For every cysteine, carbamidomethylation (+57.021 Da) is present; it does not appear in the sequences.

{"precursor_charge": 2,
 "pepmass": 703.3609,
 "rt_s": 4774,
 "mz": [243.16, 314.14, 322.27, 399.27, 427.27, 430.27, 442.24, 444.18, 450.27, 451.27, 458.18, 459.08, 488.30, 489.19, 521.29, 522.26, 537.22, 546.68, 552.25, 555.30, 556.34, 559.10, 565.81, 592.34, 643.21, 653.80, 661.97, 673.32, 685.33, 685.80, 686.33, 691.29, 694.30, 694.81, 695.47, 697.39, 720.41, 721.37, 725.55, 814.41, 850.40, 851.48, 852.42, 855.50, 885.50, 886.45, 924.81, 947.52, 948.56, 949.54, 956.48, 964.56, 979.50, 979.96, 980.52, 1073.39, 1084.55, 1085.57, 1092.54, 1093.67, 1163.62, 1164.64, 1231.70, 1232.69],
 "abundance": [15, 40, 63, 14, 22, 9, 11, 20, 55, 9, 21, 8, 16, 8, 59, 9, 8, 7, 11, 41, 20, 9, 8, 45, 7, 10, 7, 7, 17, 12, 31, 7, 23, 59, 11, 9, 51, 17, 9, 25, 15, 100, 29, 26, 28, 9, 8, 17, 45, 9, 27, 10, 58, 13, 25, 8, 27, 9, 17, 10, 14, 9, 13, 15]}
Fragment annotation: b2 = 243.16 | b3 = 314.14 | y2 = 322.27 | a4 = 399.27 | b4 = 427.27 | y3 = 450.27 | y3 M+1 = 451.27 | y4 = 521.29 | y4 M+1 = 522.26 | b5-H2O = 537.22 | y9²⁺ = 546.68 | b5 = 555.30 | b5 M+1 = 556.34 | y5 = 592.34 | b6 = 686.33 | prec-H2O²⁺ = 694.81 | y6 = 720.41 | y6 M+1 = 721.37 | b7 = 814.41 | y7 = 851.48 | y7 M+1 = 852.42 | b8 = 885.50 | b8 M+1 = 886.45 | b9 = 956.48 | y8 = 979.50 | b10 = 1084.55 | b10 M+1 = 1085.57 | y9 = 1092.54 | y9 M+1 = 1093.67 | y10 = 1163.62 | y10 M+1 = 1164.64 | b11 = 1231.70
ID: IEALQMQAAQFR
P(correct): 99%
Mods: none; Monoisotopic mass: 1404.7184 Da; Mass error: -7.9 ppm; Cleavages seen: 10 of 11; Stretches of unproven order: I1-E2

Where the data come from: Organism of origin: Prymnesium parvum. Digestion protease: trypsin. Fragment spectra were generated by CID and measured on Orbitrap Fusion. Low-resolution MS/MS; allow 0.5 m/z on fragment masses.